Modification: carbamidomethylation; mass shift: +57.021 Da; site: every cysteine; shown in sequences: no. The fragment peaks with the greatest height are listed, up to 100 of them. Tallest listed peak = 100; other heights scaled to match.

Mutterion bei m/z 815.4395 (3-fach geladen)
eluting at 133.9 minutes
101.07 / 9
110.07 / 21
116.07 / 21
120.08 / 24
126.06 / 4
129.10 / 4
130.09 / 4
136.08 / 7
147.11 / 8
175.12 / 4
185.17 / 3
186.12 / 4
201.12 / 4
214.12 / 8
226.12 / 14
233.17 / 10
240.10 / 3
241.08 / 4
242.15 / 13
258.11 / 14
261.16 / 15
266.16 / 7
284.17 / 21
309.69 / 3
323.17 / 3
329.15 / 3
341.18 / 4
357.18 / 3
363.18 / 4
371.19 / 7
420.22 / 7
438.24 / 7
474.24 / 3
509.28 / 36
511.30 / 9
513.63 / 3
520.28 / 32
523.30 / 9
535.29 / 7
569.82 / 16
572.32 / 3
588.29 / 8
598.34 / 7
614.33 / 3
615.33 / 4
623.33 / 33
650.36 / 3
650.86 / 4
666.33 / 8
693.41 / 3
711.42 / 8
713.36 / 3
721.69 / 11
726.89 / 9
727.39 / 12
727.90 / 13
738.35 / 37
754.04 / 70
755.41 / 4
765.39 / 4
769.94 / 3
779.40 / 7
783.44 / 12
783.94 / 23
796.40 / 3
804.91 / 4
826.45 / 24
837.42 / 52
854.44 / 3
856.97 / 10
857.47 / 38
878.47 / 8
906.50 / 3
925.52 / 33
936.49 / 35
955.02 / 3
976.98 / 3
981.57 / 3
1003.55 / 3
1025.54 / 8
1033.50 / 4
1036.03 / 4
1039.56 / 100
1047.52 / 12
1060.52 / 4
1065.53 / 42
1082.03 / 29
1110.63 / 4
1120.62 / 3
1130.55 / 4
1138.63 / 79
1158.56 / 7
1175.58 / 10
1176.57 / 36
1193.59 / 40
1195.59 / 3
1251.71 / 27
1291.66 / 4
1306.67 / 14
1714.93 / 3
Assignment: IFIHSLDVNVIQQ[Deamidated]VVDNPQHK - 0.99
Modified residues: deamidation on Q13; Precursor mass error: +4.4 ppm; Bond coverage: 18 of 20; Taxon: Homo sapiens; Neutral mass: 2443.297 Da; Residues the ladder does not order: I1-F2, P18-Q19
Matched peaks: 147.11 (y(1)) | 284.17 (y(2)) | 509.28 (y(4)) | 623.33 (y(5)) | 738.35 (y(6)) | 837.42 (y(7)) | 936.49 (y(8)) | 1065.53 (y(9)) | 1193.59 (y(10)) | 1306.67 (y(11)) | 1036.03 (y(18) 2+) | 261.16 (b(2)) | 511.30 (b(4)) | 598.34 (b(5)) | 711.42 (b(6)) | 826.45 (b(7)) | 925.52 (b(8)) | 1039.56 (b(9)) | 520.28 (b(9) 2+) | 1138.63 (b(10)) | 569.82 (b(10) 2+) | 1251.71 (b(11)) | 129.10 (y(1)-H2O) | 130.09 (y(1)-NH3) | 266.16 (y(2)-H2O) | 1047.52 (y(9)-H2O) | 1175.58 (y(10)-H2O) | 1176.57 (y(10)-NH3) | 588.29 (y(10)-H2O 2+) | 693.41 (b(6)-H2O) | 1120.62 (b(10)-H2O) | 233.17 (a(2)) | 1110.63 (a(10)) | 186.12 (int VN-CO) | 201.12 (int SL) | 214.12 (int VN) | 226.12 (int PQ) | 242.15 (int IQ) | 258.11 (int QQ[Deamidated]) | 329.15 (int DVN) | 357.18 (int QQ[Deamidated]V) | 363.18 (int PQH) | 371.19 (int IQQ[Deamidated]) | 101.07 (Imm-Q) | 110.07 (Imm-H) | 120.08 (Imm-F)

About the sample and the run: This one is from Homo sapiens. Sample details: material: stimulated saliva; extract: LysC and trypsin digest; method: nano-LC C18 reversed phase, Q Exactive HF, top12 DDA HCD. Proteolytic enzyme: trypsin. Fragmentation mode: HCD.